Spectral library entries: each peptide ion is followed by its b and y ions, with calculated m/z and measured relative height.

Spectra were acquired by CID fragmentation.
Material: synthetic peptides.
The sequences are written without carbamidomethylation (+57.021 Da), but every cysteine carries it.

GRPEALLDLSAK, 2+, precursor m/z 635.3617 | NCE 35
214.130 ... 6 b(2)
218.150 ... 5 y(2)
305.182 ... 10 y(3)
369.219 ... 2 b(7)(2+)
418.266 ... 53 y(4)
426.732 ... 4 b(8)(2+)
440.225 ... 9 b(4)
483.274 ... 5 b(9)(2+)
511.262 ... 3 b(5)
526.790 ... 4 b(10)(2+)
528.800 ... 9 y(10)(2+)
533.293 ... 7 y(5)
606.851 ... 4 y(11)(2+)
624.346 ... 8 b(6)
646.377 ... 3 y(6)
737.430 ... 12 b(7)
759.461 ... 3 y(7)
830.498 ... 10 y(8)
852.457 ... 100 b(8)
965.541 ... 16 b(9)
1052.573 ... 13 b(10)
1056.594 ... 30 y(10)
1123.611 ... 24 b(11)

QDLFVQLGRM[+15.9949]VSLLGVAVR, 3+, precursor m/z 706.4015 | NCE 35
244.093 ... 1 b(2)
274.187 ... 6 y(2)
345.224 ... 6 y(3)
357.177 ... 2 b(3)
444.293 ... 14 y(4)
501.314 ... 100 y(5)
504.245 ... 5 b(4)
529.293 ... 3 b(9)(2+)
530.813 ... 2 y(10)(2+)
602.811 ... 8 b(10)(2+)
603.314 ... 8 b(5)
608.863 ... 3 y(11)(2+)
614.398 ... 32 y(6)
637.374 ... 15 y(12)(2+)
652.345 ... 16 b(11)(2+)
693.916 ... 13 y(13)(2+)
695.861 ... 11 b(12)(2+)
727.482 ... 15 y(7)
731.372 ... 1 b(6)
752.403 ... 22 b(13)(2+)
757.945 ... 19 y(14)(2+)
807.480 ... 17 y(15)(2+)
808.945 ... 73 b(14)(2+)
814.515 ... 22 y(8)
837.456 ... 24 b(15)(2+)
844.456 ... 6 b(7)
881.014 ... 17 y(16)(2+)
886.990 ... 18 b(16)(2+)
901.478 ... 2 b(8)
913.583 ... 10 y(9)
922.509 ... 32 b(17)(2+)
937.556 ... 17 y(17)(2+)
972.043 ... 8 b(18)(2+)
995.069 ... 4 y(18)(2+)
1060.618 ... 2 y(10)

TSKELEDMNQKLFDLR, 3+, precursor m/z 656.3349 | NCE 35
288.203 ... 46 y(2)
446.225 ... 4 b(4)
517.293 ... 2 y(8)(2+)
550.298 ... 5 y(4)
559.309 ... 4 b(5)
582.813 ... 17 y(9)(2+)
588.764 ... 1 b(10)(2+)
640.327 ... 7 y(10)(2+)
663.382 ... 5 y(5)
688.351 ... 5 b(6)
704.848 ... 6 y(11)(2+)
709.353 ... 6 b(12)(2+)
761.390 ... 12 y(12)(2+)
782.887 ... 2 b(13)(2+)
791.477 ... 3 y(6)
803.378 ... 8 b(7)
825.911 ... 19 y(13)(2+)
840.401 ... 100 b(14)(2+)
889.959 ... 6 y(14)(2+)
919.536 ... 1 y(7)
934.419 ... 2 b(8)
1176.520 ... 2 b(10)

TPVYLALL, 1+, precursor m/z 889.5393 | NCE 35
298.176 ... 2 b(3)
429.307 ... 1 y(4)
461.239 ... 6 b(4)
574.324 ... 16 b(5)
592.370 ... 5 y(5)
645.361 ... 56 b(6)
691.439 ... 3 y(6)
758.445 ... 100 b(7)
788.492 ... 4 y(7)

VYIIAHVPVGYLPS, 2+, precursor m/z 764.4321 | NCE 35
316.187 ... 14 y(3)
536.271 ... 3 y(5)
606.842 ... 21 b(11)(2+)
633.366 ... 2 y(12)(2+)
635.340 ... 1 y(6)
663.384 ... 38 b(12)(2+)
697.403 ... 12 b(6)
711.911 ... 43 b(13)(2+)
732.393 ... 9 y(7)
796.472 ... 10 b(7)
893.524 ... 1 b(8)
968.520 ... 1 y(9)
992.593 ... 11 b(9)
1039.557 ... 1 y(10)
1049.614 ... 4 b(10)
1152.641 ... 2 y(11)
1212.678 ... 40 b(11)
1325.762 ... 100 b(12)

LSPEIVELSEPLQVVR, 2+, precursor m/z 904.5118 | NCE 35
274.187 ... 2 y(2)
373.256 ... 9 y(3)
427.219 ... 4 b(4)
501.314 ... 4 y(4)
540.303 ... 10 b(5)
585.330 ... 1 y(10)(2+)
614.398 ... 3 y(5)
634.864 ... 2 y(11)(2+)
639.371 ... 13 b(6)
711.451 ... 100 y(6)
755.927 ... 8 y(13)(2+)
768.414 ... 29 b(7)
804.454 ... 67 y(14)(2+)
840.494 ... 92 y(7)
847.970 ... 4 y(15)(2+)
881.498 ... 67 b(8)
927.526 ... 73 y(8)
968.530 ... 64 b(9)
1040.610 ... 30 y(9)
1097.573 ... 28 b(10)
1169.652 ... 29 y(10)
1194.625 ... 1 b(11)
1268.721 ... 20 y(11)
1307.709 ... 2 b(12)
1381.805 ... 4 y(12)
1435.768 ... 6 b(13)
1534.836 ... 7 b(14)
1633.905 ... 7 b(15)

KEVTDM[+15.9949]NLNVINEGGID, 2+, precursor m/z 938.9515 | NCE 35
357.213 ... 4 b(3)
361.172 ... 2 y(4)
458.261 ... 3 b(4)
490.214 ... 5 y(5)
531.250 ... 2 b(9)(2+)
573.288 ... 5 b(5)
604.257 ... 21 y(6)
637.326 ... 3 b(11)(2+)
694.348 ... 3 b(12)(2+)
717.341 ... 21 y(7)
720.323 ... 6 b(6)
758.869 ... 14 b(13)(2+)
787.380 ... 19 b(14)(2+)
816.410 ... 49 y(8)
834.366 ... 5 b(7)
872.433 ... 100 b(16)(2+)
930.453 ... 20 y(9)
947.450 ... 9 b(8)
1043.537 ... 5 y(10)
1061.493 ... 13 b(9)
1157.580 ... 5 y(11)
1160.562 ... 37 b(10)
1273.646 ... 45 b(11)
1304.615 ... 3 y(12)
1387.689 ... 11 b(12)
1419.642 ... 2 y(13)
1516.731 ... 9 b(13)
1520.690 ... 5 y(14)

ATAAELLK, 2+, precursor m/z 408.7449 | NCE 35
147.113 ... 3 y(1)
173.092 ... 29 b(2)
260.197 ... 1 y(2)
315.166 ... 3 b(4)
322.703 ... 4 y(6)(2+)
373.281 ... 12 y(3)
502.324 ... 4 y(4)
557.293 ... 1 b(6)
573.361 ... 19 y(5)
644.398 ... 100 y(6)
670.377 ... 4 b(7)
745.445 ... 3 y(7)